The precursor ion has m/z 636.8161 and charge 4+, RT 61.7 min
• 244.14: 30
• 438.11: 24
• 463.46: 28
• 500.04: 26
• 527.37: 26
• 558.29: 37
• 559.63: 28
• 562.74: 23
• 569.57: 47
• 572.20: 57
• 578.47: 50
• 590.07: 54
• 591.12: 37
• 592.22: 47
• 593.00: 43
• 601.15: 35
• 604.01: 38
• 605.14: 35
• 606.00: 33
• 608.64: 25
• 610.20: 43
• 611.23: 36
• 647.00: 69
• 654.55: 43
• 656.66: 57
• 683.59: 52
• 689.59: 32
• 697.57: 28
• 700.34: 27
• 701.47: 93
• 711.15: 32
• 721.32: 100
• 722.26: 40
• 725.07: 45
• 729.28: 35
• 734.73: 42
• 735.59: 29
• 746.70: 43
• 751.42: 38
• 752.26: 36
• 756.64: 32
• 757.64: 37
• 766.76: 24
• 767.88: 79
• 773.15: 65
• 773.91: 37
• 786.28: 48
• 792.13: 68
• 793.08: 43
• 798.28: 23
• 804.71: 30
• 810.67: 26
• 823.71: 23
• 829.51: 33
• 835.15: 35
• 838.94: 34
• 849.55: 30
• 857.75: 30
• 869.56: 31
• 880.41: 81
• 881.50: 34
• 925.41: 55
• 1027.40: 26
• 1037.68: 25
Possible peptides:
- NLDLKGDLYM(ox)AGLAQGM(ox)YSNLPK (prob. 0.99)
Formula: C111H178N28O36S2; Calculated mass: 2543.2400 Da; Mass error: -1.8 ppm; Explained intensity: 24%; Bond coverage: 10 of 22; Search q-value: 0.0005; Measured neutral mass: 2543.235 Da; Residues whose order the peaks leave open: N1-L8, Y9-M10, A11-G12, G16-M17, N20-L21, P22-K23
Peaks accounted for: y2 at 244.14; y5 at 558.29; y6 at 721.32; y8 at 925.41; y8²⁺ at 463.46; y9²⁺ at 527.37; y10²⁺ at 562.74; y13²⁺ at 683.59; b8 at 869.56; b12²⁺ at 654.55; b13²⁺ at 711.15; b14²⁺ at 746.70; b15²⁺ at 810.67; b19²⁺ at 1037.68; b4-H2O at 438.11; y6 13C at 722.26

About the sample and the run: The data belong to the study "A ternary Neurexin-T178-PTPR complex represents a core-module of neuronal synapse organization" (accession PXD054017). Species listed for the study: Mus musculus and Rattus norvegicus. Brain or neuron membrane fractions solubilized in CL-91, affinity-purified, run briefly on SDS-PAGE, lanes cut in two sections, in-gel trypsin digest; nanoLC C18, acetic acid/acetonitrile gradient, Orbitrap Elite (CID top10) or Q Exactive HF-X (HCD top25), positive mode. Sample conditions: material: brain membrane fraction; treatment: affinity purification with anti-NRX3; method: Orbitrap Elite, CID top10. Protein digestion was performed with trypsin. Fragment m/z values are accurate only to about 0.5.